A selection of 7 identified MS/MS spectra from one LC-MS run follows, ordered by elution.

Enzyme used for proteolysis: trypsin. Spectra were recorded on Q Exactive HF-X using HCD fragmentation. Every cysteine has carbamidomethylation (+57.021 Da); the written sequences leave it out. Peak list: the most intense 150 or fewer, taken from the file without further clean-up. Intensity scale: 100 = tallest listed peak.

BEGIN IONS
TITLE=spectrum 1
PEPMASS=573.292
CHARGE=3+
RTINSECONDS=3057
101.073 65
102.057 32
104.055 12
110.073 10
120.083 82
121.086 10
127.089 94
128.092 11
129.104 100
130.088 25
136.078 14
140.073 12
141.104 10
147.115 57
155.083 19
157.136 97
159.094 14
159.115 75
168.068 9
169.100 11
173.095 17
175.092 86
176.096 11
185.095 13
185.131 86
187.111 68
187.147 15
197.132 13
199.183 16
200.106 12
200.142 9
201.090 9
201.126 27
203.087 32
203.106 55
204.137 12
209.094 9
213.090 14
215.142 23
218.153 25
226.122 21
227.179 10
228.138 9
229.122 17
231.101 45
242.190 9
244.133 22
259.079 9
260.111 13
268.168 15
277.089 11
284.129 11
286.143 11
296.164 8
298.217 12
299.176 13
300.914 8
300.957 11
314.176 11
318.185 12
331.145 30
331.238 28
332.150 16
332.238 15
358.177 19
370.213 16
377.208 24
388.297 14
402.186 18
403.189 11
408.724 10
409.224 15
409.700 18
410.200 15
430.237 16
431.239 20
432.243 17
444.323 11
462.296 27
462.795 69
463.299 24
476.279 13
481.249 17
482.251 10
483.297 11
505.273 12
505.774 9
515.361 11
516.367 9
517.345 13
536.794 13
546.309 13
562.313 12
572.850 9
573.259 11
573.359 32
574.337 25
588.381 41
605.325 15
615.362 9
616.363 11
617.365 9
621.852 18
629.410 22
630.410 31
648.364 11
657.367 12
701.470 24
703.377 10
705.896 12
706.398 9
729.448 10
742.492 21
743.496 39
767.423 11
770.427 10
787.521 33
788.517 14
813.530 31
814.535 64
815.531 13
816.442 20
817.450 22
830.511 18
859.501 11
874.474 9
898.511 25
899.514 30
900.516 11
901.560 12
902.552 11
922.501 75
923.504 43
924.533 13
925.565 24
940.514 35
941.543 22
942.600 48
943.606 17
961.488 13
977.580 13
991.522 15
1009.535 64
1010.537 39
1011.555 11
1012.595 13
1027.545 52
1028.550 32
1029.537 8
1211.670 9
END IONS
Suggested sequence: TEEM[+15.9949]FSFEIAELKK, 0.90
Cleavages seen: 8 of 13 | From protein: 30S ribosomal protein S1 (rpfA, A0A1D2LUN4)
Peak assignments:
| m/z | ion |
|---|---|
| 102.06 | immonium E |
| 104.06 | immonium M |
| 120.08 | immonium F |
| 121.09 | immonium F M+1 |
| 129.10 | y1-H2O |
| 130.09 | y1-NH3 |
| 147.12 | y1 |
| 203.11 | a2 |
| 213.09 | b2-H2O |
| 231.10 | b2 |
| 388.30 | y3 |
| 517.35 | y4 |
| 588.38 | y5 |
| 701.47 | y6 |
| 830.51 | y7 |
| 977.58 | y8 |
Another precursor seems to contribute: AMQAINAILAK, charge 2, m/z 572.34; its peaks: b2 203.09, y2 218.15, y3 331.24, b4 402.19, y4 444.32, y5 515.36, y6 629.41, y7 742.49, y8 813.53

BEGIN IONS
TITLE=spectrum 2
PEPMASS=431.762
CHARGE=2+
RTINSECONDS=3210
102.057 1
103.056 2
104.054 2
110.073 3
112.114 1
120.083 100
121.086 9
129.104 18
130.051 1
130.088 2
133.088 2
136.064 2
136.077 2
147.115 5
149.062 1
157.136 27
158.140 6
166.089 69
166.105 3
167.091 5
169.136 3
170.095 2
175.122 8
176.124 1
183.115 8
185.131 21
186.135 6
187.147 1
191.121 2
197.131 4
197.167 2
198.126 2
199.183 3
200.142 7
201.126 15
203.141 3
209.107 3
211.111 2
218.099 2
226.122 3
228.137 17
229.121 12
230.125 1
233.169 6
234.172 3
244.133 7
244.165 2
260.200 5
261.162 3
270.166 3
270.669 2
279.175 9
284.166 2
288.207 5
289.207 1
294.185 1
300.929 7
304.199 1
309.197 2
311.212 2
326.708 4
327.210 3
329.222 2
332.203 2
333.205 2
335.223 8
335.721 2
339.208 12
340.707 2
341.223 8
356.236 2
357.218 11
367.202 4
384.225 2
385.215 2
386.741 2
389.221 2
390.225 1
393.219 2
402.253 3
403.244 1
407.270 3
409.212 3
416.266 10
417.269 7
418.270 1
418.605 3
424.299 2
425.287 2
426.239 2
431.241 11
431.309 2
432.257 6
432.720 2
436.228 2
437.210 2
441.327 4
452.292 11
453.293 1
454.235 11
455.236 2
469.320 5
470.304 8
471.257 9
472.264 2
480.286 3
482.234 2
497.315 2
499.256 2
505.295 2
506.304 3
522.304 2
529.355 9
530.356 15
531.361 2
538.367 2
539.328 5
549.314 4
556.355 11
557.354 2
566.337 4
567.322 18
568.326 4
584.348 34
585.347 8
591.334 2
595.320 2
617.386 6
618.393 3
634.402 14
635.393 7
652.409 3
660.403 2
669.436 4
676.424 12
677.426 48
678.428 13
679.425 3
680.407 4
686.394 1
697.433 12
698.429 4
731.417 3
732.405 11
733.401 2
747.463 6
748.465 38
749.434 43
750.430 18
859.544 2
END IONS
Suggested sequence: IDKLNLF, 0.99
Cleavages seen: 6 of 6 | From protein: Aspartate aminotransferase (mtnE, A0A1D2LZ78)
Peak assignments:
| m/z | ion |
|---|---|
| 120.08 | immonium F |
| 121.09 | immonium F M+1 |
| 166.09 | y1 |
| 167.09 | y1 M+1 |
| 200.14 | int. LN-CO |
| 201.13 | a2 |
| 211.11 | b2-H2O |
| 228.14 | int. LN |
| 229.12 | b2 |
| 230.13 | b2 M+1 |
| 244.13 | int. DK |
| 261.16 | y2-H2O |
| 279.18 | y2 |
| 284.17 | b5-NH3^2 |
| 329.22 | a3 |
| 339.21 | b3-H2O |
| 340.71 | b6-NH3^2 |
| 341.22 | int. LNL |
| 356.24 | int. KLN |
| 357.22 | b3 |
| 393.22 | y3 |
| 452.29 | b4-H2O |
| 453.29 | b4-H2O M+1 |
| 469.32 | int. KLNL |
| 470.30 | b4 |
| 506.30 | y4 |
| 556.36 | a5 |
| 557.35 | a5 M+1 |
| 566.34 | b5-H2O |
| 567.32 | b5-NH3 |
| 568.33 | b5-NH3 M+1 |
| 584.35 | b5 |
| 585.35 | b5 M+1 |
| 634.40 | y5 |
| 669.44 | a6 |
| 680.41 | b6-NH3 |
| 697.43 | b6 |
| 731.42 | y6-H2O |
| 732.41 | y6-NH3 |
| 749.43 | y6 |
| 750.43 | y6 M+1 |

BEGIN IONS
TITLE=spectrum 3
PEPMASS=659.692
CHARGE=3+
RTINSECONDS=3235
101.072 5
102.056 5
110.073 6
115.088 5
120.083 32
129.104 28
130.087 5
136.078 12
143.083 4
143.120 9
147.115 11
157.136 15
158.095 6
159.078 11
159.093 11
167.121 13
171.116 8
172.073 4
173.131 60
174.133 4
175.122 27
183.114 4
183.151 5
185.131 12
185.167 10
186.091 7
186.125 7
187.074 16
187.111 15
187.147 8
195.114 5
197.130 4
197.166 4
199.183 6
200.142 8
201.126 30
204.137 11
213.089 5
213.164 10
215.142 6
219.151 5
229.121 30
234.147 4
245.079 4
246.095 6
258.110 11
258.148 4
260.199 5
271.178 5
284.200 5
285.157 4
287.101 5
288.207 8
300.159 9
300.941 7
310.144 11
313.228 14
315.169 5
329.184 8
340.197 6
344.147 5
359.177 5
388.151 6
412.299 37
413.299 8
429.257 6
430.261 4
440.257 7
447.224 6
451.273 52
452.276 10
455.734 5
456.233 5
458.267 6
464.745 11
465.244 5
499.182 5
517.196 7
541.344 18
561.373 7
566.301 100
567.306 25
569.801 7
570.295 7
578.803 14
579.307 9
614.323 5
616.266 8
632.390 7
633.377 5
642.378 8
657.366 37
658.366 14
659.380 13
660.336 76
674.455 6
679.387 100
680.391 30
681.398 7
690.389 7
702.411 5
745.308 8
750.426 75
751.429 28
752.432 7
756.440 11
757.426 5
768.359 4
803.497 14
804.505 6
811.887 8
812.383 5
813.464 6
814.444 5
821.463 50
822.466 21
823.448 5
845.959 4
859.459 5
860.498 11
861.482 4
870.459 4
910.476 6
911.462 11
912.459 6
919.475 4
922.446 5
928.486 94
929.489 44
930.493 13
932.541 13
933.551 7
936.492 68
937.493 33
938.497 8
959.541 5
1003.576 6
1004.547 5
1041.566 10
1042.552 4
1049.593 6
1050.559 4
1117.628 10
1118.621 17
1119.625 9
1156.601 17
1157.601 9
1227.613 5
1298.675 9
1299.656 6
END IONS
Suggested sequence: KALVETNGDIDAAIDYLR, 0.99
Cleavages seen: 15 of 17 | From protein: Elongation factor Ts (tsf, A0A1D2K631)
Peak assignments:
| m/z | ion |
|---|---|
| 102.06 | immonium E |
| 115.09 | int. AA-CO |
| 136.08 | immonium Y |
| 143.08 | int. AA |
| 157.14 | int. AL-CO |
| 158.10 | y1-NH3 |
| 159.08 | int. DA-CO |
| 172.07 | int. NG |
| 175.12 | y1 |
| 183.11 | b2-NH3 |
| 185.13 | int. AL |
| 185.17 | int. LV-CO |
| 187.07 | int. DA |
| 200.14 | b2 |
| 201.13 | int. VE-CO |
| 213.16 | int. LV |
| 229.12 | int. VE |
| 258.11 | int. DAA |
| 271.18 | y2-NH3 |
| 284.20 | int. ALV |
| 287.10 | int. NGD |
| 288.21 | y2 |
| 300.16 | int. IDA |
| 313.23 | b3 |
| 340.20 | y5^2 |
| 344.15 | int. DID |
| 388.15 | int. TNGD |
| 412.30 | b4 |
| 413.30 | b4 M+1 |
| 451.27 | y3 |
| 452.28 | y3 M+1 |
| 464.75 | b9^2 |
| 465.24 | b9^2 M+1 |
| 541.34 | b5 |
| 566.30 | y4 |
| 567.31 | y4 M+1 |
| 569.80 | b11-H2O^2 |
| 570.30 | b11-NH3^2 |
| 578.80 | b11^2 |
| 579.31 | b11^2 M+1 |
| 614.32 | b12^2 |
| 679.39 | y5 |
| 680.39 | y5 M+1 |
| 681.40 | y5 M+2 |
| 750.43 | y6 |
| 751.43 | y6 M+1 |
| 752.43 | y6 M+2 |
| 756.44 | b7 |
| 813.46 | b8 |
| 821.46 | y7 |
| 822.47 | y7 M+1 |
| 910.48 | b9-H2O |
| 911.46 | b9-NH3 |
| 912.46 | b9-NH3 M+1 |
| 928.49 | b9 |
| 929.49 | b9 M+1 |
| 930.49 | b9 M+2 |
| 936.49 | y8 |
| 937.49 | y8 M+1 |
| 938.50 | y8 M+2 |
| 1041.57 | b10 |
| 1156.60 | b11 |
| 1157.60 | b11 M+1 |
| 1298.68 | b13 |

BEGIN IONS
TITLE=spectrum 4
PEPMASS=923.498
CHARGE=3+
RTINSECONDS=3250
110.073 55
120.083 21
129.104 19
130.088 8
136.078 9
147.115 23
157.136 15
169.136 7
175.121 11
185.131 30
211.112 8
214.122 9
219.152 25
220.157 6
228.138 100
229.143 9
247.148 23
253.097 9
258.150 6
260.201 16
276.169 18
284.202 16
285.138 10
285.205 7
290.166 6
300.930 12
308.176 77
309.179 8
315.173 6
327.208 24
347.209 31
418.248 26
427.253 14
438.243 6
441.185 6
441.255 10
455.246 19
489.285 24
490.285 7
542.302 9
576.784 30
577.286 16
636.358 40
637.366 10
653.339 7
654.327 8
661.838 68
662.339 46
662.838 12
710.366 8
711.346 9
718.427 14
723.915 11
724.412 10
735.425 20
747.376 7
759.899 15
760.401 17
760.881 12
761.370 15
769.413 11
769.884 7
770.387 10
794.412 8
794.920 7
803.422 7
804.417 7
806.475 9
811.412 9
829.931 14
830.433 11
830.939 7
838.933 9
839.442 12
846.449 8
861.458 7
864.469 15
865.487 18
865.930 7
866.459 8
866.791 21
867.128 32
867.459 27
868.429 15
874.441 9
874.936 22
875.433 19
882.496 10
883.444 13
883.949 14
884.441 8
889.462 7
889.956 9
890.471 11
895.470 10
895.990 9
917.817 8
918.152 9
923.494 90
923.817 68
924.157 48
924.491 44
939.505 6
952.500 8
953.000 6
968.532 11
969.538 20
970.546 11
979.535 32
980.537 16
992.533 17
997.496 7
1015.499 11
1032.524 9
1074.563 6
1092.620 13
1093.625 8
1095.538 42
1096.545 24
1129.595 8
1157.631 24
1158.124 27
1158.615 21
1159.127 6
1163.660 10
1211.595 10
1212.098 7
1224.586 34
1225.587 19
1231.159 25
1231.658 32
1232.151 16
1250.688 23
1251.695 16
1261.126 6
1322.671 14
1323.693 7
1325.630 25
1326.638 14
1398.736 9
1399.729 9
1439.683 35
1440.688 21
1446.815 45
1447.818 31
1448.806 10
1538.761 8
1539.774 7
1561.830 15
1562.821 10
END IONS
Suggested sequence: VAHFGSGILTSHDPVSAINFSTNGVIK, 0.99
Cleavages seen: 17 of 26 | From protein: Component of an iron-sulfur oxidase (lutB, A0A1D2KNF7)
Peak assignments:
| m/z | ion |
|---|---|
| 110.07 | immonium H |
| 120.08 | immonium F |
| 129.10 | y1-H2O |
| 130.09 | y1-NH3 |
| 147.12 | y1 |
| 258.15 | int. SGI |
| 260.20 | y2 |
| 284.20 | int. GIL |
| 285.21 | int. GIL M+1 |
| 290.17 | b3-H2O |
| 308.18 | b3 |
| 309.18 | b3 M+1 |
| 315.17 | int. GSGI |
| 427.25 | a4 |
| 455.25 | b4 |
| 661.84 | b13^2 |
| 662.34 | b13^2 M+1 |
| 662.84 | b13^2 M+2 |
| 710.37 | b14^2 |
| 718.43 | y7 |
| 723.92 | y14^2 |
| 724.41 | y14^2 M+1 |
| 759.90 | b15^2 |
| 760.40 | b15^2 M+1 |
| 769.41 | b8 |
| 794.41 | b16-H2O^2 |
| 794.92 | b16-H2O^2 M+1 |
| 803.42 | b16^2 |
| 829.93 | b17-H2O^2 |
| 830.43 | b17-H2O^2 M+1 |
| 830.94 | b17-H2O^2 M+2 |
| 838.93 | b17^2 |
| 839.44 | b17^2 M+1 |
| 865.49 | y8 |
| 866.79 | y25^3 |
| 867.13 | y25^3 M+1 |
| 867.46 | y25^3 M+2 |
| 882.50 | b9 |
| 890.47 | y26^3 |
| 895.47 | b18^2 |
| 923.49 | precursor^3 |
| 952.50 | b19^2 |
| 953.00 | b19^2 M+1 |
| 979.54 | y9 |
| 980.54 | y9 M+1 |
| 1092.62 | y10 |
| 1093.63 | y10 M+1 |
| 1157.63 | y23^2 |
| 1158.12 | y23^2 M+1 |
| 1163.66 | y11 |
| 1231.16 | y24^2 |
| 1231.66 | y24^2 M+1 |
| 1232.15 | y24^2 M+2 |
| 1250.69 | y12 |
| 1251.70 | y12 M+1 |
| 1322.67 | b13 |
| 1446.82 | y14 |
| 1447.82 | y14 M+1 |
| 1561.83 | y15 |
| 1562.82 | y15 M+1 |

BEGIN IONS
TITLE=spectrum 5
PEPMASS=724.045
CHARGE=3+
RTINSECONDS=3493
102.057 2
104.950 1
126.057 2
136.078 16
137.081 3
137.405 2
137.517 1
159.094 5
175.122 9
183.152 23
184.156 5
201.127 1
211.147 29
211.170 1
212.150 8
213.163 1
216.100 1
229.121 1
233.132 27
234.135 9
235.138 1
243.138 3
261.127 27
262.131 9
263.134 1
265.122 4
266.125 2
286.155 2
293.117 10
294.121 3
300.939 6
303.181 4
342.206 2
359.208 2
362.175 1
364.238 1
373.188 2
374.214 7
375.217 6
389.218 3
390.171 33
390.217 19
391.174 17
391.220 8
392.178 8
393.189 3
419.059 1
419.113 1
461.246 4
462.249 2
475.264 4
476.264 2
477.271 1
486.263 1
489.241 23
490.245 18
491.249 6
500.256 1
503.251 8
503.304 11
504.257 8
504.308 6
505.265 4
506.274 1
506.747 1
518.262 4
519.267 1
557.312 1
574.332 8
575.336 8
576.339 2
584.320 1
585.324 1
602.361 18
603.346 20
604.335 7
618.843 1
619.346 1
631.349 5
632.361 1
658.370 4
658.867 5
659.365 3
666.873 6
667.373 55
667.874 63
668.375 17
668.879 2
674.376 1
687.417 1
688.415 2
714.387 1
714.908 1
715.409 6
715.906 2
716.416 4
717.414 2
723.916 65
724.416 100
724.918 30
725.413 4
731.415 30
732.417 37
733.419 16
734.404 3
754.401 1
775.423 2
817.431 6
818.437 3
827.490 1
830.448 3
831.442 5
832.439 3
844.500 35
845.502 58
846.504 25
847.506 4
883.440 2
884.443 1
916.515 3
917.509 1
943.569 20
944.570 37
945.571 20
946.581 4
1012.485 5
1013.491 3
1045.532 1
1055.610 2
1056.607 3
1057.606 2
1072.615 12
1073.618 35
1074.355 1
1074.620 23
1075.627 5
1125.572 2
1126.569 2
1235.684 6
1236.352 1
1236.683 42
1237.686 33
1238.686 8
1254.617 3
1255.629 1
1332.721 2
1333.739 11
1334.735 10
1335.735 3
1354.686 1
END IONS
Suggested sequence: IIHFNEEELEVWLENQK, 0.90
Cleavages seen: 10 of 16
Peak assignments:
| m/z | ion |
|---|---|
| 102.06 | immonium E |
| 159.09 | immonium W |
| 364.24 | b3 |
| 389.22 | y3 |
| 500.26 | y4-H2O |
| 506.75 | b8^2 |
| 518.26 | y4 |
| 519.27 | y4 M+1 |
| 631.35 | y5 |
| 754.40 | b6 |
| 817.43 | y6 |
| 818.44 | y6 M+1 |
| 883.44 | b7 |
| 884.44 | b7 M+1 |
| 1012.49 | b8 |
| 1013.49 | b8 M+1 |
| 1125.57 | b9 |
| 1126.57 | b9 M+1 |
| 1254.62 | b10 |
| 1255.63 | b10 M+1 |
Another precursor seems to contribute: IPYEVLEVISQR, charge 2, m/z 723.41; its peaks: y1 175.12, b2 211.15, y2 303.18, b3 374.21, b6 715.41, y6 731.42, y7 844.50, y8 943.57, b9 1056.61, y9 1072.62, y10 1235.68

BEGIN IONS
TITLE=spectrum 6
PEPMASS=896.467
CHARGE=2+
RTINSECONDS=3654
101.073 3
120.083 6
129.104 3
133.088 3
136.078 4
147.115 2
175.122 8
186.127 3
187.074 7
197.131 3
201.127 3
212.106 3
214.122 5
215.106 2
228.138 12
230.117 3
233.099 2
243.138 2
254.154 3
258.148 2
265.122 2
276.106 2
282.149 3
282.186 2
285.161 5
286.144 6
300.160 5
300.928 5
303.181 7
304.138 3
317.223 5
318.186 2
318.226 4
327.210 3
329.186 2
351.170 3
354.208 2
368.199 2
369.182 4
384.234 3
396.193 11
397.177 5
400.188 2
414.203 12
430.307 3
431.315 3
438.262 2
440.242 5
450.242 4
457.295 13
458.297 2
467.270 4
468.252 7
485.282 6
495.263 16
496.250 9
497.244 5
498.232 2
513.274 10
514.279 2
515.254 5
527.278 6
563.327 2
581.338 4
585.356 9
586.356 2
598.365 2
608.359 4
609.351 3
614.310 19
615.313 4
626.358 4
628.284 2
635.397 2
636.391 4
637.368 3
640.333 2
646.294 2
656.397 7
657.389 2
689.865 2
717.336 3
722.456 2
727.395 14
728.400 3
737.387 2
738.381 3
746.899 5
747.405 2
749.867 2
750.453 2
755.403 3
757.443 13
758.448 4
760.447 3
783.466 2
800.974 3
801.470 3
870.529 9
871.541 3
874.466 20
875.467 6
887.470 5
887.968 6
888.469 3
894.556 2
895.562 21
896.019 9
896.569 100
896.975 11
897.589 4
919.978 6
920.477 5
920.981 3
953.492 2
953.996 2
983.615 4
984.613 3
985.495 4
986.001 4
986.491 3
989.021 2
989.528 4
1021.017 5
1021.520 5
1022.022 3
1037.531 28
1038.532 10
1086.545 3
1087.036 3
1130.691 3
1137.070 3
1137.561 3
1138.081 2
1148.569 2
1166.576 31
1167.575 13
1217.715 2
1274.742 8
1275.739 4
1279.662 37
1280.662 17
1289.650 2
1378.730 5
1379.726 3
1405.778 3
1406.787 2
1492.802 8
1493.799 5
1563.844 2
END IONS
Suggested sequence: EGLNVLEYFISSHGAR, 0.99
Cleavages seen: 13 of 15 | From protein: DNA-directed RNA polymerase subunit beta' (rpoC, P77839)
Peak assignments:
| m/z | ion |
|---|---|
| 120.08 | immonium F |
| 136.08 | immonium Y |
| 175.12 | y1 |
| 186.13 | int. NV-CO |
| 187.07 | b2 |
| 201.13 | int. IS |
| 214.12 | int. NV |
| 228.14 | int. LN |
| 243.14 | int. LE |
| 282.15 | b3-H2O |
| 285.16 | int. GLN |
| 300.16 | b3 |
| 303.18 | y3 |
| 327.21 | int. LNV |
| 396.19 | b4-H2O |
| 397.18 | b4-NH3 |
| 414.20 | b4 |
| 440.24 | y4 |
| 485.28 | a5 |
| 495.26 | b5-H2O |
| 496.25 | b5-NH3 |
| 513.27 | b5 |
| 514.28 | b5 M+1 |
| 527.28 | y5 |
| 598.37 | a6 |
| 614.31 | y6 |
| 615.31 | y6 M+1 |
| 626.36 | b6 |
| 640.33 | y11^2 |
| 689.87 | y12^2 |
| 727.40 | y7 |
| 728.40 | y7 M+1 |
| 737.39 | b7-H2O |
| 738.38 | b7-NH3 |
| 746.90 | y13^2 |
| 747.41 | y13^2 M+1 |
| 755.40 | b7 |
| 874.47 | y8 |
| 875.47 | y8 M+1 |
| 887.47 | precursor-H2O^2 |
| 887.97 | precursor-H2O^2 M+1 |
| 888.47 | precursor-H2O^2 M+2 |
| 1037.53 | y9 |
| 1038.53 | y9 M+1 |
| 1148.57 | y10-H2O |
| 1166.58 | y10 |
| 1167.58 | y10 M+1 |
| 1279.66 | y11 |
| 1280.66 | y11 M+1 |
| 1378.73 | y12 |
| 1379.73 | y12 M+1 |

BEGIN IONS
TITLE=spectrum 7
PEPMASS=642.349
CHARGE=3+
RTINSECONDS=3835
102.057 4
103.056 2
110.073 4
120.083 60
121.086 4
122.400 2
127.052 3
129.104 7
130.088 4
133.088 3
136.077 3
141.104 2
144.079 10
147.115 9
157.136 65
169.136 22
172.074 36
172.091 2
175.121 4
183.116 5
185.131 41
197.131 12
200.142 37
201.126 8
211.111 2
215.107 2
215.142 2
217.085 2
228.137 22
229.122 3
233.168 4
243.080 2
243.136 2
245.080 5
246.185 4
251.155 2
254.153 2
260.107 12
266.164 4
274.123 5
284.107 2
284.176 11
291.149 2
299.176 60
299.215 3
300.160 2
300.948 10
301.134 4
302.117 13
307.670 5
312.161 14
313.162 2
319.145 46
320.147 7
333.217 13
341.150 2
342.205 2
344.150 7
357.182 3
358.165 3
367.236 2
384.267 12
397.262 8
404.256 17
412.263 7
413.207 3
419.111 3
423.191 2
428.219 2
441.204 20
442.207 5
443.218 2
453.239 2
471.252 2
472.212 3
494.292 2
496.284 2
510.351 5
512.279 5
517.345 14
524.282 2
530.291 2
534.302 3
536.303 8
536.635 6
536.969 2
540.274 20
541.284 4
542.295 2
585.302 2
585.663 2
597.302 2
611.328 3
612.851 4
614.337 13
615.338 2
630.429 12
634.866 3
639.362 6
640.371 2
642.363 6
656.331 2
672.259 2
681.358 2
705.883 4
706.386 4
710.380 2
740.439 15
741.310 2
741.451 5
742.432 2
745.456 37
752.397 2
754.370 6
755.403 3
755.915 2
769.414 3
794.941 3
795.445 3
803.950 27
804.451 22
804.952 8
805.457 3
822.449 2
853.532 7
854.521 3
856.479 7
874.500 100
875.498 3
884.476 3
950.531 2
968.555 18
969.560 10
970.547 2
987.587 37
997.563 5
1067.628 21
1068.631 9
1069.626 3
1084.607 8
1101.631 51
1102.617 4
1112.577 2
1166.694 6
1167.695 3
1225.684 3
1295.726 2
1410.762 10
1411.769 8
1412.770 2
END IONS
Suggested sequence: NGFPVDEVVDLTEILHK, 0.99
Cleavages seen: 13 of 16 | From protein: DNA-binding protein (BTBSAS_30092, A0A291KE66)
Peak assignments:
| m/z | ion |
|---|---|
| 102.06 | immonium E |
| 110.07 | immonium H |
| 120.08 | immonium F |
| 121.09 | immonium F M+1 |
| 129.10 | y1-H2O |
| 130.09 | y1-NH3 |
| 144.08 | a2 |
| 147.12 | y1 |
| 172.07 | b2 |
| 266.16 | y2-H2O |
| 284.18 | y2 |
| 291.15 | a3 |
| 301.13 | b3-H2O |
| 302.12 | b3-NH3 |
| 312.16 | int. PVD |
| 313.16 | int. PVD M+1 |
| 319.15 | b3 |
| 320.15 | b3 M+1 |
| 344.15 | int. VDE |
| 397.26 | y3 |
| 441.20 | int. PVDE |
| 442.21 | int. PVDE M+1 |
| 443.22 | int. VDEV |
| 510.35 | y4 |
| 536.30 | y14^3 |
| 536.64 | y14^3 M+1 |
| 536.97 | y14^3 M+2 |
| 540.27 | int. PVDEV |
| 639.36 | y11-H2O^2 |
| 705.88 | y12^2 |
| 706.39 | y12^2 M+1 |
| 740.44 | y6 |
| 794.94 | y14-H2O^2 |
| 795.45 | y14-H2O^2 M+1 |
| 803.95 | y14^2 |
| 804.45 | y14^2 M+1 |
| 804.95 | y14^2 M+2 |
| 805.46 | y14^2 M+3 |
| 853.53 | y7 |
| 968.56 | y8 |
| 969.56 | y8 M+1 |
| 1067.63 | y9 |
| 1068.63 | y9 M+1 |
| 1069.63 | y9 M+2 |
| 1166.69 | y10 |
| 1167.70 | y10 M+1 |
| 1295.73 | y11 |
| 1410.76 | y12 |
| 1411.77 | y12 M+1 |
| 1412.77 | y12 M+2 |